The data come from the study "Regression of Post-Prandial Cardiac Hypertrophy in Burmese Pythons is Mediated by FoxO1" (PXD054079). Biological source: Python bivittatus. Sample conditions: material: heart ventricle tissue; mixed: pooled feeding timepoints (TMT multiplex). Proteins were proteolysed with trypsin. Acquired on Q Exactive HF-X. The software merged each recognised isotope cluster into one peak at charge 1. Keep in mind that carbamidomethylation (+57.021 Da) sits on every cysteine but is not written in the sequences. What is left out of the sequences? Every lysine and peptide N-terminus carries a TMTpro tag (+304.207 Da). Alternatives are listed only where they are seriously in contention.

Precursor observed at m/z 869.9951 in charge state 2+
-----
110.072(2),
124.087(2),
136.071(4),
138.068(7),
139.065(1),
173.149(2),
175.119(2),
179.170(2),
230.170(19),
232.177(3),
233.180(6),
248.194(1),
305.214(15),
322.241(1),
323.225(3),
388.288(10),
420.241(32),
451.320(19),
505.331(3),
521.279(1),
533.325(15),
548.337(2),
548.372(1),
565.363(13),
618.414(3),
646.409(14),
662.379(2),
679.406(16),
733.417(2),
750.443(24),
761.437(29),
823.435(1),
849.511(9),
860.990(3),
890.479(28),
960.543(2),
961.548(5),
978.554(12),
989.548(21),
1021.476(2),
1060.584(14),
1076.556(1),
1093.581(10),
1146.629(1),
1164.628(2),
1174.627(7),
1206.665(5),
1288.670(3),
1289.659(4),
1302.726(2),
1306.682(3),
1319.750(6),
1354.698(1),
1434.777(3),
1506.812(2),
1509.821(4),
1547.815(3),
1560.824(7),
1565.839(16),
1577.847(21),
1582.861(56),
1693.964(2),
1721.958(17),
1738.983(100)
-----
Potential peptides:
  DLLDEVANNK (almost certain, 99%)
Elemental formula: C63[13C]14H129N15[15N]4O25
Monoisotopic mass: 1737.9758 Da
Error: -0.1 ppm
Explained intensity: 66%
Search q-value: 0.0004
Organism: Python bivittatus
Precursor neutral mass: 1737.976 Da
Stretches of unproven order: none
Ions assigned: [(1738.98, "precursor"), (420.24, "b1"), (761.44, "b4"), (890.48, "b5"), (750.44, "y4"), (989.55, "b6"), (451.32, "y1"), (679.41, "y3"), (305.21, "tag ion"), (533.33, "b2"), (1060.58, "b7"), (646.41, "b3"), (565.36, "y2"), (978.55, "y6"), (1093.58, "y7"), (849.51, "y5"), (1174.63, "b8"), (1319.75, "y9"), (1206.67, "y8"), (961.55, "a6"), (1288.67, "b9"), (618.41, "a3"), (505.33, "a2"), (860.99, "precursor-H2O 2+"), (662.38, "y3-NH3"), (733.42, "y4-NH3"), (548.34, "y2-NH3"), (960.54, "y6-H2O"), (1302.73, "y9-NH3"), (1146.63, "a8"), (1076.56, "y7-NH3")]